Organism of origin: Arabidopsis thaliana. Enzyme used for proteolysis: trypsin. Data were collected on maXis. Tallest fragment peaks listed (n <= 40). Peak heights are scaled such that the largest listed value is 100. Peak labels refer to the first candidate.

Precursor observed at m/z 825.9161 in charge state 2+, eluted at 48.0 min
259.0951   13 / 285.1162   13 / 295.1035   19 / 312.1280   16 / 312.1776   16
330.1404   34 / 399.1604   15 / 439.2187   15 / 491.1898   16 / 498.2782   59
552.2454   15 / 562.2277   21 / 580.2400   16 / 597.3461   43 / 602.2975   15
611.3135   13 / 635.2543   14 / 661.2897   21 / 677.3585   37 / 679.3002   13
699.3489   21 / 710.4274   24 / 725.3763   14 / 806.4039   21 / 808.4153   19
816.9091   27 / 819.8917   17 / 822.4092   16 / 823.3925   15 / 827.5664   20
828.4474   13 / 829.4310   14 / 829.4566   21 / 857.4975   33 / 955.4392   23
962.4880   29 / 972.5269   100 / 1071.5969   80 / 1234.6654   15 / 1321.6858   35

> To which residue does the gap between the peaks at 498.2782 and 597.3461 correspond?
With a residue mass of 99.0684, valine (V) matches the gap of 99.0679.

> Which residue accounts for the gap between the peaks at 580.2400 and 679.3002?
Observed difference: 99.0602. Matching residue: valine (V). Residue mass: 99.0684.

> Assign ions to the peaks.
312.1776 y2 +HR
498.2782 y4 +SV
597.3461 y5 +V
710.4274 y6 +L
857.4975 y7 +F
972.5269 y8 +D
1071.5969 y9 +V
1234.6654 y10 +Y
1321.6858 y11 +S
725.3763 y13++ +GA
330.1404 b5
580.2400 b7 +SY
679.3002 b8 +V
312.1280 b5-H2O
399.1604 b6-H2O
562.2277 b7-H2O
661.2897 b8-H2O
816.9091 precursor-H2O++

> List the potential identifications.
GSGGASYVDFLVSVHR - confident